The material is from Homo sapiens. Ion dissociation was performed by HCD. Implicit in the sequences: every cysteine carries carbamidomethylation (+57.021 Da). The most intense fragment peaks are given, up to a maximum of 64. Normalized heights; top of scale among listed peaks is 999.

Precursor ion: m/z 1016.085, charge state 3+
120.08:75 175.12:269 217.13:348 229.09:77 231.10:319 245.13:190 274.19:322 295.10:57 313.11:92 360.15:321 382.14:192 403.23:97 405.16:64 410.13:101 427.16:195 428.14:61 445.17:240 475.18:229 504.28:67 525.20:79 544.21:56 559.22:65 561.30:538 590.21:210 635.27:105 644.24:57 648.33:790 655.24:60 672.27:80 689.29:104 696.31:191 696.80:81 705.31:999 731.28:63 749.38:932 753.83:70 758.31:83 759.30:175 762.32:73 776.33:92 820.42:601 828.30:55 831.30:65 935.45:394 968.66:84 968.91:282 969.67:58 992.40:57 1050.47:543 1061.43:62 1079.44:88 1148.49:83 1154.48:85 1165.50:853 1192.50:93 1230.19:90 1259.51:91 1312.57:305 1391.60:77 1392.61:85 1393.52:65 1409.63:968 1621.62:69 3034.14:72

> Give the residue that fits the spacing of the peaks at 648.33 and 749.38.
The peaks are 101.05 apart, matching threonine (T) with residue mass 101.05.

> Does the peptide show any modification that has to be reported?
No, nothing to report.

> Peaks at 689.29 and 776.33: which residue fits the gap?
Observed difference: 87.04. Matching residue: serine (S). Residue mass: 87.03.

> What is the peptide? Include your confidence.
ESNNPFSSTDANGDSNPFDDDATSGTEVR, probability 0.99

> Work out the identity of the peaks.
120.08 = Imm-F; 175.12 = y1; 217.13 = int(PF-CO); 229.09 = int(NN); 231.10 = int(TE); 245.13 = int(PF); 274.19 = y2; 313.11 = b3-H2O; 360.15 = int(PFD); 403.23 = y3; 427.16 = b4-H2O; 428.14 = b4-NH3; 445.17 = b4; 475.18 = int(PFDD); 504.28 = y4; 525.20 = b5-NH3; 561.30 = y5; 590.21 = int(PFDDD); 635.27 = int(PFSSTD); 648.33 = y6; 672.27 = b6-NH3; 689.29 = b6; 696.31 = y13-H2O(2+); 696.80 = y13-NH3(2+); 705.31 = y13(2+); 749.38 = y7; 753.83 = y14-NH3(2+); 758.31 = b7-H2O; 759.30 = b7-NH3; 762.32 = y14(2+); 776.33 = b7; 820.42 = y8; 935.45 = y9; 1050.47 = y10; 1061.43 = b10-H2O; 1079.44 = b10; 1148.49 = y11-NH3; 1165.50 = y11; 1312.57 = y12; 1391.60 = y13-H2O; 1392.61 = y13-NH3; 1409.63 = y13

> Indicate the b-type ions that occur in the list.
b4, b6, b7 and b10.

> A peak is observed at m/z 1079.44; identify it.
The peak at m/z 1079.44 is assigned to b10, which represents the first 10 residues (ESNNPFSSTD), charge 1+.